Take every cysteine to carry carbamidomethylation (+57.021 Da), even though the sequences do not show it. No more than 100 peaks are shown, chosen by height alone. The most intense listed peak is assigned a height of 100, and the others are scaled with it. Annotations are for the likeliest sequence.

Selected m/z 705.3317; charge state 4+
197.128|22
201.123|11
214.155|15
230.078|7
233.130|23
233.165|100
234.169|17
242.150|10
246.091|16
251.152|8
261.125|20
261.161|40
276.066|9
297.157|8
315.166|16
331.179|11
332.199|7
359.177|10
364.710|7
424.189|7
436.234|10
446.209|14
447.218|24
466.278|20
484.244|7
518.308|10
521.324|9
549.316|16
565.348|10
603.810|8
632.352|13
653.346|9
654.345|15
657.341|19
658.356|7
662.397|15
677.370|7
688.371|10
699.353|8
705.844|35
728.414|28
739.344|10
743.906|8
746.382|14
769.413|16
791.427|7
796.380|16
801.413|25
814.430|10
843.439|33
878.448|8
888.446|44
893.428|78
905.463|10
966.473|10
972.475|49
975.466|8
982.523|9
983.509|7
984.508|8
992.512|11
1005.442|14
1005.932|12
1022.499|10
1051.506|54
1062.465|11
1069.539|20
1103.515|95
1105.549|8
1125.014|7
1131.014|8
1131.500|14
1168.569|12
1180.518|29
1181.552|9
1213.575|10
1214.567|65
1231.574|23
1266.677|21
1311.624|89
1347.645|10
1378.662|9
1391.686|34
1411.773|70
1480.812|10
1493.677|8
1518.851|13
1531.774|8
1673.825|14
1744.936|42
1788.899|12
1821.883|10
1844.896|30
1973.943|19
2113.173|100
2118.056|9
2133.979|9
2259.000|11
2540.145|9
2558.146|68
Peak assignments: 233.165 is a2, 1103.515 is y8, 2558.146 is y22, 1214.567 is y9-NH3, 972.475 is y7, 261.161 is b2, 843.439 is y6, 728.414 is y5, 1231.574 is y9, 466.278 is y3, 234.169 is a2 isotope, 1005.442 is y16(2+), 242.150 is int(LGA), 565.348 is y4, 1213.575 is y9-H2O, 1378.662 is y10, 2540.145 is y22-H2O, 1493.677 is y11, 332.199 is b3, 364.710 is y5(2+)
Hits:
- FLAAGVHLGANNCDFQMEDYVYKR (confidence 99%)
Mods: only the fixed ones
Elemental formula: C125H184N34O37S2
Theoretical neutral mass: 2817.3003 Da
Explained intensity: 30%
Cleavages seen: 12 of 23
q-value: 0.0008
Protein match: Small ribosomal subunit protein uS2 (v1g198553, A7RKS5)
Location: 18-41
Precursor neutral mass: 2817.298 Da
Residues whose order the peaks leave open: F1-L2, A4-L8, G9-C13, Y22-R24

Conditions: The sample under study is from Nematostella vectensis. Digested with trypsin. Note that the instrument was Q Exactive. Fragment m/z values are singly charged equivalents where a charge could be assigned, and as recorded otherwise.